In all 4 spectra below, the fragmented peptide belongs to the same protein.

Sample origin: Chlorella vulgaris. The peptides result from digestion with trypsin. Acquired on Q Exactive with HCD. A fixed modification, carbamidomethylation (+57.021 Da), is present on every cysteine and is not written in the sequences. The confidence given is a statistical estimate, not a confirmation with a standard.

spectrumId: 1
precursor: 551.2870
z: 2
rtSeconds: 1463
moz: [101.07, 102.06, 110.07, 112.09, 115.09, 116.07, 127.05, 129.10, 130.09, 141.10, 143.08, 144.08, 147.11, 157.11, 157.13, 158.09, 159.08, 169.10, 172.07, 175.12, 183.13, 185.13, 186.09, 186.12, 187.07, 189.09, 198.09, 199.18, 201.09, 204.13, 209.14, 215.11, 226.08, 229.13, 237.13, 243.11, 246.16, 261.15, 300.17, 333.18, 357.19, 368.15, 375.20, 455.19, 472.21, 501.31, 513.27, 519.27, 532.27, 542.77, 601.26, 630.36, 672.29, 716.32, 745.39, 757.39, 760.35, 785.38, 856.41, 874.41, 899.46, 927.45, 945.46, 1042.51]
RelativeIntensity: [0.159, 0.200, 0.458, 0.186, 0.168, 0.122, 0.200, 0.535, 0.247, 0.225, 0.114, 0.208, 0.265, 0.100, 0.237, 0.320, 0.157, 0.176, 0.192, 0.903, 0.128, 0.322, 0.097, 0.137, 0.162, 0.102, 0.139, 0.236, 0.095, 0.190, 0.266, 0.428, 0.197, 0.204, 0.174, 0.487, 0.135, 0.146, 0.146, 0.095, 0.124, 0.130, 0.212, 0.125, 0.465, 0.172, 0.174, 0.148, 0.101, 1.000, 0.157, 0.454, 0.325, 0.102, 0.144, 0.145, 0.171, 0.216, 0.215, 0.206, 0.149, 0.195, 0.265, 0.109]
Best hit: RAEDEAIAAR [99%]
Peak annotations: 542.77 prec-17^2 | 175.12 y1 | 472.21 b4 | 630.36 y6 | 672.29 b6 | 158.09 y1-17 | 945.46 y9 | 785.38 b7 | 856.41 b8 | 229.13 y2-17 | 102.06 imm(E) | 927.45 b9 | 112.09 imm(R-17) | 501.31 y5 | 601.26 b5 | 899.46 a9 | 300.17 y3-17 | 745.39 y7 | 246.16 y2 | 455.19 b4-17 | 357.19 b3 | 157.11 y1-18

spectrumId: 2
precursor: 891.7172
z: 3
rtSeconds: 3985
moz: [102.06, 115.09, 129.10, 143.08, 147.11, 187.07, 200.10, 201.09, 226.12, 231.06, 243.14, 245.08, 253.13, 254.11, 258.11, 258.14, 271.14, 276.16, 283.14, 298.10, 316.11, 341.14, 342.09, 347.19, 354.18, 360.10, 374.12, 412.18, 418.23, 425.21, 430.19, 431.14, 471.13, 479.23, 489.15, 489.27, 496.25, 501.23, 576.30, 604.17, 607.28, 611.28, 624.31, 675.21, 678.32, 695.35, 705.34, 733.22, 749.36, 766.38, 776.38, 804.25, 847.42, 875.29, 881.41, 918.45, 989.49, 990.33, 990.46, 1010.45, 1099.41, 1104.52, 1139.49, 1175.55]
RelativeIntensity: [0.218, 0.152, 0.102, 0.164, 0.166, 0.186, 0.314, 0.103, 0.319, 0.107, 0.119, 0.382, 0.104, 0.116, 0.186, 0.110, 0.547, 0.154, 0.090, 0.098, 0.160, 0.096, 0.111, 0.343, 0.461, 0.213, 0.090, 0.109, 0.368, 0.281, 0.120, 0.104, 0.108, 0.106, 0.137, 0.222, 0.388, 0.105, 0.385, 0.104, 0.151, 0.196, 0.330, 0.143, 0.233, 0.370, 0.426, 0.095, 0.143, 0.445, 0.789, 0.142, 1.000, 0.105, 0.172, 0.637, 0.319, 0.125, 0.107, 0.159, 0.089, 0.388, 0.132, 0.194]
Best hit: QAAPQQAADEEDDEADAAAAESAAAEK [99%]
Peak annotations: 847.42 y9 | 776.38 y8 | 918.45 y10 | 271.14 b3 | 354.18 internal PQQ | 766.38 b8 | 705.34 y7 | 496.25 b5 | 1104.52 y12 | 576.30 y6 | 245.08 internal DE | 695.35 b7 | 418.23 y4 | 347.19 y3 | 624.31 b6 | 226.12 internal PQ | 989.49 y11 | 200.10 b2 | 425.21 internal APQQ | 678.32 b7-17 | 489.27 y5 | 102.06 imm(E) | 360.10 internal EDD | 611.28 internal PQQAAD | 1175.55 y13 | 258.11 internal AAD | 187.07 internal AD | 881.41 b9 | 147.11 y1 | 143.08 internal AA | 316.11 internal ADE | 1010.45 b10 | 276.16 y2 | 115.09 internal AA-28 | 607.28 b6-17 | 749.36 b8-17 | 489.15 internal DEED | 1139.49 b11 | 243.14 a3 | 254.11 b3-17 | 342.09 internal EDD-18 | 258.14 y2-18 | 231.06 internal DD | 479.23 b5-17 | 253.13 b3-18 | 431.14 internal DDEA | 201.09 internal EA | 129.10 y1-18 | 298.10 internal ADE-18 | 374.12 internal DEE

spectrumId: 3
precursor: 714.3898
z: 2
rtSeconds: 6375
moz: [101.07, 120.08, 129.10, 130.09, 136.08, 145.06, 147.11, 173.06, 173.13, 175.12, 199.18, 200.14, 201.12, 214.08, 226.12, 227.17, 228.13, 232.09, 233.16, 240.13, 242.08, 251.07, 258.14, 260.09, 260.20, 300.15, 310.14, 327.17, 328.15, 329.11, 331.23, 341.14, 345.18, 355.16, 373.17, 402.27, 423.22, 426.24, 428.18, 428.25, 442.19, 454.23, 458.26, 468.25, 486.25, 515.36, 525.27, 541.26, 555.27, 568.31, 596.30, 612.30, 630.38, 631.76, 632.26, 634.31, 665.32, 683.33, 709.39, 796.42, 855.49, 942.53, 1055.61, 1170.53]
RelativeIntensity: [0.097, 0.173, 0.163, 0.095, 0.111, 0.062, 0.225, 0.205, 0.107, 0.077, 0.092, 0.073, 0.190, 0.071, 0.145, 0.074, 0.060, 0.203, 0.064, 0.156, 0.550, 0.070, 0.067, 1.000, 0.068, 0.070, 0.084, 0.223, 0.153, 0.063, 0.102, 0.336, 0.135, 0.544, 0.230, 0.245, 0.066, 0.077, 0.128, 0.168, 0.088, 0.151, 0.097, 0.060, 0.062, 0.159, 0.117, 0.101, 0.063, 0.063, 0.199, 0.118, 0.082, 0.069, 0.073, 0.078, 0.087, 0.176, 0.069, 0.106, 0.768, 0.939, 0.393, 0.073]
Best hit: DGSLLSPQDIAAIK [99%]
Peak annotations: 260.09 b3 | 942.53 y9 | 855.49 y8 | 242.08 b3-18 | 355.16 b4-18 | 1055.61 y10 | 341.14 internal PQD | 402.27 y4 | 373.17 b4 | 147.11 y1 | 173.06 b2 | 232.09 a3 | 596.30 internal PQDIAA | 201.12 internal SL | 428.25 y8^2 | 129.10 y1-18 | 515.36 y5 | 240.13 internal GSL-18 | 454.23 internal PQDI | 226.12 internal PQ | 345.18 a4 | 428.18 internal SPQD | 525.27 internal PQDIA | 173.13 internal SL-28 | 331.23 y3 | 101.07 imm(Q) | 130.09 y1-17 | 199.18 internal LL-28 | 630.38 y6 | 426.24 internal LSPQ | 227.17 internal LL | 300.15 internal DIA | 260.20 y2 | 258.14 internal GSL | 555.27 b6-18 | 145.06 a2 | 468.25 b5-18

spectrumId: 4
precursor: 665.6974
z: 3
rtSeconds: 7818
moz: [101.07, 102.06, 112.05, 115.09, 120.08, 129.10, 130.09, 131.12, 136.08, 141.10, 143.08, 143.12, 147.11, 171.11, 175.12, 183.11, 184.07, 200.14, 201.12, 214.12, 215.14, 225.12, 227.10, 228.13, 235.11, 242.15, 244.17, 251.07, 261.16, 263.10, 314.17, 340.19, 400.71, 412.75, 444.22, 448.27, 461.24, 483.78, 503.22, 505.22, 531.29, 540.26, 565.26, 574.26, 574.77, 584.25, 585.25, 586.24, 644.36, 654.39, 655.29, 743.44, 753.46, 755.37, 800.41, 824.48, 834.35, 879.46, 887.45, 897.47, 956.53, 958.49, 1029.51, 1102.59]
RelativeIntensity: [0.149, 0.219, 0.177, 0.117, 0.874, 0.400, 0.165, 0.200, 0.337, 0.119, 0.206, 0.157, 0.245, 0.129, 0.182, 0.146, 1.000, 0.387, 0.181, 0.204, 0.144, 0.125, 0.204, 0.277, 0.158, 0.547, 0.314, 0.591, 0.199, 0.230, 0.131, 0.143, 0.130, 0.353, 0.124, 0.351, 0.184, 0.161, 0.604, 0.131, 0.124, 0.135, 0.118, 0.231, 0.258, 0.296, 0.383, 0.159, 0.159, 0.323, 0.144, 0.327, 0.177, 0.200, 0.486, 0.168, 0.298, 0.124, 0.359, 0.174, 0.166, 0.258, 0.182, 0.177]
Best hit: LQVAELVAAAAASPELAENK [99%]
Peak annotations: 242.15 b2 | 800.41 y7 | 129.10 y1-18 | 887.45 y8 | 654.39 b6 | 958.49 y9 | 147.11 y1 | 102.06 imm(E) | 214.12 internal AAA | 261.16 y2 | 461.24 y4 | 1029.51 y10 | 753.46 b7 | 824.48 b8 | 130.09 y1-17 | 101.07 imm(Q) | 340.19 internal PEL | 314.17 internal AEL | 400.71 y7^2 | 225.12 b2-17 | 444.22 y8^2

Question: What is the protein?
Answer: NAD(P)-binding domain-containing protein (D9Q98_010055, A0A9D4TN01).

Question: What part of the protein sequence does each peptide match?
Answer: LQVAELVAAAAASPELAENK (285-304), DGSLLSPQDIAAIK (435-448), QAAPQQAADEEDDEADAAAAESAAAEK (611-637), RAEDEAIAAR (707-716).

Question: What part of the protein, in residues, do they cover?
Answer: In residues: 71 of 838, or 8%.